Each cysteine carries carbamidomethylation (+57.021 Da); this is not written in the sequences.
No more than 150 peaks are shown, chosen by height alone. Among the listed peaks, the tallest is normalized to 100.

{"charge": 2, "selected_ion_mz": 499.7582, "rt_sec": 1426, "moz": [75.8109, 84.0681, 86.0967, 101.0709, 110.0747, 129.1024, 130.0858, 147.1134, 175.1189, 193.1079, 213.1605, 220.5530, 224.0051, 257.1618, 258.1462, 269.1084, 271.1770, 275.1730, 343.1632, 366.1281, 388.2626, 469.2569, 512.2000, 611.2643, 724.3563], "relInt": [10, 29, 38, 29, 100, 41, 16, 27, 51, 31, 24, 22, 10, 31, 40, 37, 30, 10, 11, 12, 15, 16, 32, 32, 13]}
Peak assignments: 147.1134 y1; 275.1730 y2; 388.2626 y3; 269.1084 b2; 512.2000 b4; 611.2643 b5; 724.3563 b6; 129.1024 y1-H2O; 130.0858 y1-NH3; 257.1618 y2-H2O; 258.1462 y2-NH3; 366.1281 b3-H2O; 343.1632 internal DQV; 86.0967 immonium L/I; 101.0709 immonium Q; 110.0747 immonium H
Candidate peptides:
#1 HMDQVLQK (almost certain)
Modifications: none; Elemental formula: C42H71N13O13S; Calculated monoisotopic mass: 997.5015 Da; Explained intensity: 69%; Backbone bonds with an ion: 5 of 7; Protein's organism: Streptococcus pneumoniae; Stretches of unproven order: H1-M2, D3-Q4

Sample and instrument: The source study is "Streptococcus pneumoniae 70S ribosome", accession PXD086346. The sample is from Streptococcus pneumoniae TIGR4. The sample: strain: TIGR4; material: purified 70S ribosome; extract: in-gel trypsin digest, three gel slices. Enzyme used for proteolysis: trypsin. Source instrument: Q Exactive HF.